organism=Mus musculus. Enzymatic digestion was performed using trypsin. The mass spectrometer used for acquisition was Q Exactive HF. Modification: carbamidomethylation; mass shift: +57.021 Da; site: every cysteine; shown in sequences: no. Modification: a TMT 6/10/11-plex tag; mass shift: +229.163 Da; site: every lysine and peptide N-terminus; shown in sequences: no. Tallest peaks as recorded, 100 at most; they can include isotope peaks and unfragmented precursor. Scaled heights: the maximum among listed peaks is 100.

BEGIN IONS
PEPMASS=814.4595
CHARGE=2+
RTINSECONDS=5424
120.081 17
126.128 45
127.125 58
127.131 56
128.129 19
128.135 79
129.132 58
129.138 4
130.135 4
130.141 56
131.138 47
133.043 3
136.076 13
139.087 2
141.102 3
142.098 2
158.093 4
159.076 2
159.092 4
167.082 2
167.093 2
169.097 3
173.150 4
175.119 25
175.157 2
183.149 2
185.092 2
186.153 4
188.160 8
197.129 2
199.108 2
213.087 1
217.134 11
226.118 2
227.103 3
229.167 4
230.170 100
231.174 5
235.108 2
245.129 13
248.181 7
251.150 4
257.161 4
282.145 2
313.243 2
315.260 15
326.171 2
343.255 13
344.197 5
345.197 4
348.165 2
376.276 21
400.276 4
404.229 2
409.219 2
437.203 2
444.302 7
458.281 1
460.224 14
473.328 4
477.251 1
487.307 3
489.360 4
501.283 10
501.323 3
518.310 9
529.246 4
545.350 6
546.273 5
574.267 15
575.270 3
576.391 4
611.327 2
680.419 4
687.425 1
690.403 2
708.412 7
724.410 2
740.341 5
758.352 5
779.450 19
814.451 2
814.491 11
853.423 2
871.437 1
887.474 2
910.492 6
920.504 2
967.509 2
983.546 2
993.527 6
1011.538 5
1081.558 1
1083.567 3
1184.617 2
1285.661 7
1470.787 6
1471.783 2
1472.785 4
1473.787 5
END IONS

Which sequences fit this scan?
1. LTTYAMTVPFVR [almost certain, 99%]

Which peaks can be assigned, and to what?
230.17 [cleaved tag] | 128.14 [reporter] | 127.13 [reporter] | 129.13 [reporter] | 127.13 [reporter] | 130.14 [reporter] | 131.14 [reporter] | 126.13 [reporter] | 175.12 [y1+] | 128.13 [reporter] | 779.45 [b5+] | 120.08 [immonium F] | 315.26 [a1+] | 136.08 [immonium Y] | 343.26 [b1+] | 501.28 [y4-NH3+] | 518.31 [y4+] | 708.41 [b4+] | 444.30 [b2+] | 1285.66 [y11+] | 545.35 [b3+] | 910.49 [b6+] | 993.53 [b7-H2O+] | 1011.54 [b7+] | 344.20 [internal VPF] | 231.17 [cleaved tag iso1] | 257.16 [y2-NH3+] | 680.42 [a4+] | 158.09 [y1-NH3+] | 130.14 [reporter] | 129.14 [reporter] | 1083.57 [y9+] | 437.20 [internal TTYA] | 1184.62 [y10+] | 920.50 [y8+] | 983.55 [a7+] | 404.23 [y3-NH3+] | 690.40 [b4-H2O+]

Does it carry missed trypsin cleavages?
There are none.

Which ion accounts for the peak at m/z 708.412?
That's b4+ at m/z 708.412, in other words the first 4 residues (LTTY), charge 1+.

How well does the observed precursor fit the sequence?
A theoretical m/z of 814.4576 puts the error at +2.3 ppm.

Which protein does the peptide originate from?
Trifunctional enzyme subunit alpha, mitochondrial (Hadha, Q8BMS1), residues 268 to 279.